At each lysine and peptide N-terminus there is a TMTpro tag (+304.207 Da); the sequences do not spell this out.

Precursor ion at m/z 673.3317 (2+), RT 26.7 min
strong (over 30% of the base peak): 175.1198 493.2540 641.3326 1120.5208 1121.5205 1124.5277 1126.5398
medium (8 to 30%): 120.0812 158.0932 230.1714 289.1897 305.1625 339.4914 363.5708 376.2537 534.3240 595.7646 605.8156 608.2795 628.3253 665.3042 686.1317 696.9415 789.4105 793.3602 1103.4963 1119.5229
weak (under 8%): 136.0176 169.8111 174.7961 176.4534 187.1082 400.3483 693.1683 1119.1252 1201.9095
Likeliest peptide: ASAM(ox)GDGNFR
Chance of being right: 0.99
Monoisotopic mass: 1344.6417 Da
Explained intensity: 45%
Bonds covered: 6 of 9
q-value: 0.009
Protein: C2 domain-containing protein 5 (C2cd5, Q7TPS5)
Protein positions: 868-877
Observed mass: 1344.649 Da
Fragment assignments:
120.0812 immonium F
158.0932 y(1)-NH3
175.1198 y(1)
305.1625 y(2)-NH3
376.2537 b(1)
493.2540 y(4)
534.3240 b(3)
608.2795 y(5)
641.3326 precursor-CH4SO 2+
665.3042 y(6)
789.4105 b(6)-CH4SO

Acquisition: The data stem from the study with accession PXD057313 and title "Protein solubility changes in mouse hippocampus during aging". The sample was prepared from Mus musculus. Sample details: run type: fraction series; material: hippocampus; fraction: 34. Peptides were generated by digestion with trypsin. MS/MS on Orbitrap Exploris 480, fragmentation by HCD.